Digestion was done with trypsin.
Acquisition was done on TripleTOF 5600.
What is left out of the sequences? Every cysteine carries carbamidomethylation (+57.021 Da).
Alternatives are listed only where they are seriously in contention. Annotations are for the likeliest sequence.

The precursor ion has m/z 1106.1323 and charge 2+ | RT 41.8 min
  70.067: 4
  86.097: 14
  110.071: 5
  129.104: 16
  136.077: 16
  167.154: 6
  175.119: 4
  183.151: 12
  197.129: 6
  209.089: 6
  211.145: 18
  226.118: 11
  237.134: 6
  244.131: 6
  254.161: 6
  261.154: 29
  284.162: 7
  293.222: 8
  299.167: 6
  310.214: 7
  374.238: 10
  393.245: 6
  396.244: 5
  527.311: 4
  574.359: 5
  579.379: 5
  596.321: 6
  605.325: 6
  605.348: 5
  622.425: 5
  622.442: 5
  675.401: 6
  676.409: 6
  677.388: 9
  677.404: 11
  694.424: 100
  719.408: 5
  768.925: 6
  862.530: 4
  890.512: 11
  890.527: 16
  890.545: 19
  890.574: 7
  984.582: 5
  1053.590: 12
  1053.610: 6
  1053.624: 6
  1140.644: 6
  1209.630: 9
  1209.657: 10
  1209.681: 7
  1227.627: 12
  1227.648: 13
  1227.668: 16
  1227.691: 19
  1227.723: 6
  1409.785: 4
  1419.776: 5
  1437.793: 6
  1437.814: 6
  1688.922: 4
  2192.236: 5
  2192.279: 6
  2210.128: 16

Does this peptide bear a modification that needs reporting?
No, none to report.

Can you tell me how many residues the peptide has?
A total of 20 residues.

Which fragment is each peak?
261.154 [y2] | 374.238 [y3] | 574.359 [y5] | 675.401 [y6] | 254.161 [b2] | 694.424 [b6] | 890.545 [b8] | 1053.610 [b9] | 1140.644 [b10] | 1227.668 [b11] | 1437.814 [b13] | 719.408 [b13++] | 244.131 [y2-NH3] | 1053.624 [y10-H2O] | 527.311 [y10-H2O++] | 237.134 [b2-NH3] | 676.409 [b6-H2O] | 677.404 [b6-NH3] | 1209.657 [b11-H2O] | 605.325 [b11-H2O++] | 1419.776 [b13-H2O] | 183.151 [int. PL-CO] | 197.129 [int. PV] | 211.145 [int. PL] | 310.214 [int. PVI] | 70.067 [immonium P] | 86.097 [immonium L/I] | 136.077 [immonium Y]

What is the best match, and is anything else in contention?
RPVIIDPVYSSPLVTSLINK (99%)

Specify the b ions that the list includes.
b2, b6, b8, b9, b10, b11 and b13.

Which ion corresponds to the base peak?
The signal at m/z 694.424 corresponds to b6, namely the first 6 residues (RPVIID), charge 1+.